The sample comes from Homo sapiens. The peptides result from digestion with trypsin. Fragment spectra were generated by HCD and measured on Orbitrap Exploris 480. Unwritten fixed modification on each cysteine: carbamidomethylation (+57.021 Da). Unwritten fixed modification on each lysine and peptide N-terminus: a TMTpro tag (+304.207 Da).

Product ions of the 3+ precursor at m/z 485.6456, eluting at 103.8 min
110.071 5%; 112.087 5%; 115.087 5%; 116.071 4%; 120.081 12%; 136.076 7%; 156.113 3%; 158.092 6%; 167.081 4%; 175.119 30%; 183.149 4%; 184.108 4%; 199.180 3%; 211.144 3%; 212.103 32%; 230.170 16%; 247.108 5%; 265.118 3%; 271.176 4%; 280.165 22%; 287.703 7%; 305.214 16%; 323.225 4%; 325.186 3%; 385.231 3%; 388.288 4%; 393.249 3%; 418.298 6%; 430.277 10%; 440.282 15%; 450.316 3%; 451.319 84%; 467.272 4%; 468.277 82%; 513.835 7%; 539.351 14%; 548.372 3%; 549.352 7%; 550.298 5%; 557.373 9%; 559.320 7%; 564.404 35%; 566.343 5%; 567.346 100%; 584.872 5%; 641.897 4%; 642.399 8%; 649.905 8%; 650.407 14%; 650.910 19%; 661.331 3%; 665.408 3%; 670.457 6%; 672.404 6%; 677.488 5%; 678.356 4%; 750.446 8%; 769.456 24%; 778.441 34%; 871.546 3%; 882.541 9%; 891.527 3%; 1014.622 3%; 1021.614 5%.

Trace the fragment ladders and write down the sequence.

For the precursor at m/z 485.6456 in charge state 3+, the neutral mass is 1453.915 Da.

y series from the C-terminal end, starting value H2O + H+ (19.018):
y1 451.319: +432.301 = K(+304.21)
y2 564.404: +113.085 = L/I
y3 677.488: +113.084 = L/I
Final y -> MH+: 777.43 = an unresolved gap

Starting from a proton (1.007), the b series reads from the N-terminus:
b1 468.277: +467.270 = Y with the terminal +304.21
b2 567.346: +99.069 = V
b4 778.441: +211.095 = a gap consistent with N + P
b5 891.527: +113.086 = L/I
Interval from the last b ion to the full peptide (MH+ less H2O): 545.38 = a gap consistent with K(+304.21) + L/I

These steps get as far as YV<gap 211.095>LLK, leaving the gaps open. I and L are not distinguished.

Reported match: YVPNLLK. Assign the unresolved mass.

211.095 = PN (calculated 211.096)
Whole peptide: calculated 1453.915 Da, measured 1453.915.

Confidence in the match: good, 95%
Peak labels:
451.319 → y1
564.404 → y2
677.488 → y3
468.277 → b1
567.346 → b2
778.441 → b4
891.527 → b5
440.282 → a1
539.351 → a2
750.446 → a4
184.108 → int PN-CO
212.103 → int PN
325.186 → int PNL
136.076 → immonium Y
305.214 → tag ion